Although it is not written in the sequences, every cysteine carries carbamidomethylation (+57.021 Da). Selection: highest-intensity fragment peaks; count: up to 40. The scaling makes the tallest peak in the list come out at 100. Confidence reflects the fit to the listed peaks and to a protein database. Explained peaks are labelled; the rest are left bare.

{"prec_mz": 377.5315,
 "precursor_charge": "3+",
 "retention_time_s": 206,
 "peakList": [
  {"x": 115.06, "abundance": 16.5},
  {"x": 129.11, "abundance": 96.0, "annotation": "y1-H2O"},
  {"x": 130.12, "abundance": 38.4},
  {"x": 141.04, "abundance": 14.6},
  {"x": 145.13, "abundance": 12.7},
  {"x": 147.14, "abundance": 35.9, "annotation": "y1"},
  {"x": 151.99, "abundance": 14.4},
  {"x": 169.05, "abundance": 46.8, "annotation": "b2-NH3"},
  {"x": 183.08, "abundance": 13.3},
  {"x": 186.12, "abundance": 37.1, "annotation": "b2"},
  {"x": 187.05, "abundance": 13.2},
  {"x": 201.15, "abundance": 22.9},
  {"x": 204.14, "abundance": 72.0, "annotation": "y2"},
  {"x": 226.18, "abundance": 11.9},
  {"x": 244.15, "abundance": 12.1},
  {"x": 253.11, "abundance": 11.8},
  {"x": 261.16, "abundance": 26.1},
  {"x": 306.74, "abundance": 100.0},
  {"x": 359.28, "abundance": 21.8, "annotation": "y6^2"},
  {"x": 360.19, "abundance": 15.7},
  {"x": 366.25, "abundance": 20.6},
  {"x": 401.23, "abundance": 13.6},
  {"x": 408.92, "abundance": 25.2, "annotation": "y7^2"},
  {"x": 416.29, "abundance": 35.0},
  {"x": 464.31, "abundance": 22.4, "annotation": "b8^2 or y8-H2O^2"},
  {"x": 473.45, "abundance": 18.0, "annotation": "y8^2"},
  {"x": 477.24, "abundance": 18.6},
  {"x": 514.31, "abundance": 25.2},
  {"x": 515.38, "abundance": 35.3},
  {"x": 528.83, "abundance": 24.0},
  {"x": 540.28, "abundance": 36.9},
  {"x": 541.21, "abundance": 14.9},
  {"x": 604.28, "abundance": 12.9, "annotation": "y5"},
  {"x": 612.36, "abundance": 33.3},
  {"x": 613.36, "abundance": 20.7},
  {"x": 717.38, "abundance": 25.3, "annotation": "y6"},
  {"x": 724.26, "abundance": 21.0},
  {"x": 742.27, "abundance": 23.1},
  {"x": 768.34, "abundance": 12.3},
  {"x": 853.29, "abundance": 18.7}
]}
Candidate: GQEVIREDGK (confident)
Formula: C46H79N15O18; Error: -0.1 ppm; Share of listed intensity explained: 38%; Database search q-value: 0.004; Source protein: Titin (TTN, Q8WZ42); Location: 4887-4896; Organism: Homo sapiens

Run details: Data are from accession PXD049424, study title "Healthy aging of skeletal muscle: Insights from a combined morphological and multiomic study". This sample is of Homo sapiens origin. The sample: material: skeletal muscle biopsy; clinical group: healthy (no neuromuscular disorder); extract: whole tissue protein lysate, tryptic digest. Protease: trypsin. MS/MS on Orbitrap Fusion Lumos, fragmentation by HCD. The fragment scans are low resolution (about ±0.5 m/z).